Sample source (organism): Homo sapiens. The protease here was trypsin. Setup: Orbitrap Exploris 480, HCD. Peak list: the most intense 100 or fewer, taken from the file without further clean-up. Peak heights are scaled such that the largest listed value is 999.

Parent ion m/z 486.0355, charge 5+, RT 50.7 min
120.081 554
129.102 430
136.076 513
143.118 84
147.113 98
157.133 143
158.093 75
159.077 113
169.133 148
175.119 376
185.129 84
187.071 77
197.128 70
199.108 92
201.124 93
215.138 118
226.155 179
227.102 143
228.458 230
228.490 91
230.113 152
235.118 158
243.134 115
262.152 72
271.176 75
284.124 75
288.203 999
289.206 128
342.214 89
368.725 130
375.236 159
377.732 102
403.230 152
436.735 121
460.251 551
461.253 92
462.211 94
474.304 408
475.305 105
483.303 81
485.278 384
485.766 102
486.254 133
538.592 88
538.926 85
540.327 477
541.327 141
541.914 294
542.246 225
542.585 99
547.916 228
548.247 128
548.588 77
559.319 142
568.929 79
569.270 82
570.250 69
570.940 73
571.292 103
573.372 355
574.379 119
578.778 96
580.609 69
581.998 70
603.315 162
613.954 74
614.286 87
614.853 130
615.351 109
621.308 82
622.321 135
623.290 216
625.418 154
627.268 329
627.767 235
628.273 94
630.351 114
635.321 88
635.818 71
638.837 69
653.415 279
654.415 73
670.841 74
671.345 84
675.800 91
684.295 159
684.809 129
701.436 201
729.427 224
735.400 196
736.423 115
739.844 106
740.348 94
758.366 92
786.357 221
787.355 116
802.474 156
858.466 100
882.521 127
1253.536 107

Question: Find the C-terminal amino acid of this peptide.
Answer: R, arginine.

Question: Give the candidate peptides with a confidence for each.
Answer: RGDFFYHSENPKYPEVGDLR
Estimated confidence: 99%

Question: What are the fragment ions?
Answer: immonium F = 120.08; immonium Y = 136.08; y1-NH3 = 158.09; y1 = 175.12; y2-NH3 = 271.18; y2 = 288.20; y2 M+1 = 289.21; y3 = 403.23; y4 = 460.25; y4 M+1 = 461.25; b7 2+ = 462.21; b13 3+ = 547.92; b13 3+ M+1 = 548.25; y5 = 559.32; b9 2+ = 570.25; b5 = 623.29; b10 2+ = 627.27; b10 2+ M+1 = 627.77; b10 2+ M+2 = 628.27; b11 2+ = 675.80; b12 2+ = 739.84; b12 2+ M+1 = 740.35; a6 = 758.37; b6 = 786.36; b6 M+1 = 787.36; b10 = 1253.54
Probably co-isolated: RAAAIGITQVVISR (3+, m/z 485.63): y2 = 262.15; y3 = 375.24; y4 = 474.30; b5 = 483.30; b6 = 540.33; y5 = 573.37; y7 = 802.47